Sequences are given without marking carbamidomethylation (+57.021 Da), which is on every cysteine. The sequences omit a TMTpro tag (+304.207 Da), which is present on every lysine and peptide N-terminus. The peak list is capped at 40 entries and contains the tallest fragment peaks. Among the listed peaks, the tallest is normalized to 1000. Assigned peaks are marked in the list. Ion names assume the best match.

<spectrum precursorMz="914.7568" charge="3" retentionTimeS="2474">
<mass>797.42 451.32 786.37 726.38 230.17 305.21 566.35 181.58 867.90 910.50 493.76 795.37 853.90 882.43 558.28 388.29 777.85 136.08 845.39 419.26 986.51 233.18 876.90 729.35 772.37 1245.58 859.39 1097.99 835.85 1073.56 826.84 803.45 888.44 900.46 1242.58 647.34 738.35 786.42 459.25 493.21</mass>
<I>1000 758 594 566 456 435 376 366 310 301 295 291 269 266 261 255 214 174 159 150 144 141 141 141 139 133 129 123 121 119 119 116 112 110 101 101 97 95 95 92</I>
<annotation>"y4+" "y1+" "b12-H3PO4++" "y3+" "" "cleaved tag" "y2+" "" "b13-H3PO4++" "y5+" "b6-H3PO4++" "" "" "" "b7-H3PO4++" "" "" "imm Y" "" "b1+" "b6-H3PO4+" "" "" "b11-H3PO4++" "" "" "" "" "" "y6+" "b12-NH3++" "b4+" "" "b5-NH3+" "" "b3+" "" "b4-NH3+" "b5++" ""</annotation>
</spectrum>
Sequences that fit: {"NNNRNS(ph)EGGNNNYIACDK": "99%"}
Chemical formula: C95[13C]14H175N32[15N]4O42PS; Precursor mass error: +0.4 ppm; Share of listed intensity explained: 63%; Cleavages seen: 10 of 17; Protein: Uncharacterized protein (PF3D7_0318500, O77372); Order not shown by the fragments: S6-N12

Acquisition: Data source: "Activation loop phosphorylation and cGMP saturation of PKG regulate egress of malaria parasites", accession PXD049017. Species of origin: Plasmodium falciparum 3D7. Conditions of this sample: strain: 3D7; material: schizonts; treatment: compound 2 for 2 h then washout for 15 min; extract: phosphopeptides (SMOAC TiO2 and Fe-NTA), high pH reversed-phase fraction; tmt mix: PKG-GFP control, pkg T695A and pkg T695E lines (rapamycin treated), 3 biological x 2 technical replicates; fraction: 4. The protease used was trypsin. Instrument used: Orbitrap Eclipse. Fragmentation used: HCD.